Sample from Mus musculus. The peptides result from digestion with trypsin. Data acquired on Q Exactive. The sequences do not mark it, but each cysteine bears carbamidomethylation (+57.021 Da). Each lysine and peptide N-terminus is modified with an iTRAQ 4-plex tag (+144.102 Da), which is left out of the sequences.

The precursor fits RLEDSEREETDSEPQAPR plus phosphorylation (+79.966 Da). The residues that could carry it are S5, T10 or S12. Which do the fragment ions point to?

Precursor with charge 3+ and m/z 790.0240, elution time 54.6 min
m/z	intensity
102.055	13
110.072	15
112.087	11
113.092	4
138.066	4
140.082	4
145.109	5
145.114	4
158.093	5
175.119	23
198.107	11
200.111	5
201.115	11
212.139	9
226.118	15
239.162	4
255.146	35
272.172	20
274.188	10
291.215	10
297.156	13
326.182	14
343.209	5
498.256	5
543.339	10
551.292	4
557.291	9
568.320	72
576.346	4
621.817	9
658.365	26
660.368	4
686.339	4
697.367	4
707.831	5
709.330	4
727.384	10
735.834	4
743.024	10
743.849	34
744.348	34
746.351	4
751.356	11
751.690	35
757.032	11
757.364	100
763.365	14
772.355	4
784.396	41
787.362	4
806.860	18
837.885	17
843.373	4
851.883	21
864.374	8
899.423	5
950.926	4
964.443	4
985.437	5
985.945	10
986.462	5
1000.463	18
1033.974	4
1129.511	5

Ion(s) y12^2 at 707.831, y9 at 1000.463 and y10 at 1129.511: match for S5, no match for T10. When tested against y7 at 784.396, y9 at 1000.463 and y10 at 1129.511, the placement at S5 holds and the placement at S12 does not. Site = S5; peptide = RLEDS(+79.97)EREETDSEPQAPR.

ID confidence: 0.99
Explained peaks:
- 757.364: parent-98^3
- 568.320: y5
- 784.396: y7
- 255.146: y2-17
- 744.348: b11-98^2 iso1
- 743.849: b11-98^2
- 658.365: b4
- 175.119: y1
- 851.883: b13-98^2
- 272.172: y2
- 1000.463: y9
- 806.860: y14-98^2
- 226.118: int(PQ)
- 326.182: y3-17
- 297.156: int(PQA)
- 102.055: imm E
- 112.087: imm R-17
- 727.384: b5-98
- 985.945: y17-98^2 iso1
- 543.339: b3
- 864.374: y15-98^2
- 158.093: y1-17
- 1129.511: y10
- 343.209: y3
- 985.437: y17-98^2
- 145.109: cleaved tag
- 707.831: y12^2
- 899.423: y8
- 964.443: b15-98^2
- 551.292: y5-17
- 697.367: y6
- 772.355: y13^2
- 787.362: b12-98^2
- 686.339: b10-98^2